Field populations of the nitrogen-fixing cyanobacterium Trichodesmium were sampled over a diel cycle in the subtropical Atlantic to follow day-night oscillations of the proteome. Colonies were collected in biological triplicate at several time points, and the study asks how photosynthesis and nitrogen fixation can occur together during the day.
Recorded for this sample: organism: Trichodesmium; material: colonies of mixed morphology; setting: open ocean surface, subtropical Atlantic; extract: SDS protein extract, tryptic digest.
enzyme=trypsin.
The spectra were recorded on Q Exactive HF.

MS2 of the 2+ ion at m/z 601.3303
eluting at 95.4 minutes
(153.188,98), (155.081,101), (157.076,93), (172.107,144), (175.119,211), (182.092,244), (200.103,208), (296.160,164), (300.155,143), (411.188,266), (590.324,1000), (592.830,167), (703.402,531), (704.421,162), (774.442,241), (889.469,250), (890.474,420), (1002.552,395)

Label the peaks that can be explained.
a2	172.107
y1	175.119
b2-H2O	182.092
b2	200.103
b3-NH3	296.160
internal-AID	300.155
b4-NH3	411.188
y5	590.324
y6	703.402
y7	774.442
y8	889.469
y9	1002.552

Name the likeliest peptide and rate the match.
QAIDAISIQSR
Confidence: firm
Competing matches: n/a

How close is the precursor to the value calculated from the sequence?
The calculated m/z equals 601.3304; accordingly, the error equals -0.2 ppm.

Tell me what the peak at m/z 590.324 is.
The peak at m/z 590.324 belongs to y5, i.e. the last 5 residues (SIQSR), charge 1+.

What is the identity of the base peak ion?
It is y5 at m/z 590.324: the last 5 residues (SIQSR), charge 1+.